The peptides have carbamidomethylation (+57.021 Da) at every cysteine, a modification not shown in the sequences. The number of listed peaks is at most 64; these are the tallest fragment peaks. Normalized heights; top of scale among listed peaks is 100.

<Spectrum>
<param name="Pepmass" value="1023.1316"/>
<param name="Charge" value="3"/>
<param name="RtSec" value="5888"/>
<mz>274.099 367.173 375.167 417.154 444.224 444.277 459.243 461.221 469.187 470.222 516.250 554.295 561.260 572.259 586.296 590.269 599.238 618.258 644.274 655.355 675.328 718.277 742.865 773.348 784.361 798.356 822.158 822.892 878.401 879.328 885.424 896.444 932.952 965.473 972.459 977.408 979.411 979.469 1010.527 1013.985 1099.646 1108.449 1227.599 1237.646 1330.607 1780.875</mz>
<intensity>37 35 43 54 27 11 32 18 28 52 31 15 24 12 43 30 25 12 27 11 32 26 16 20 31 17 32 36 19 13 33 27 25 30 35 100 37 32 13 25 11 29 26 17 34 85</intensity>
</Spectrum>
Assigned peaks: 586.296 = y4, 885.424 = y7, 1227.599 = y10, 742.865 = y13++, 1780.875 = y17, 972.459 = y18++, 977.408 = b9, 599.238 = b6-H2O, 375.167 = internal IM(+15.99)N
Candidates:
  (-17.03)-QSAM(+15.99)SIM(+15.99)NVFYPAGASGLNDLIADEYFK 90%
Modified residues: cyclisation to pyroglutamate on the N-terminus, oxidation on M4 and oxidation on M7; Elemental formula: C137H203N31O45S2; Explained intensity: 30%; Bonds covered: 7 of 27; Order not shown by the fragments: Q1-V9, P12-A15, S16-L18, N19-L21, I22-D24, E25-K28

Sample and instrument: Proteins were proteolysed with trypsin. Mass spectrometer used: timsTOF Pro.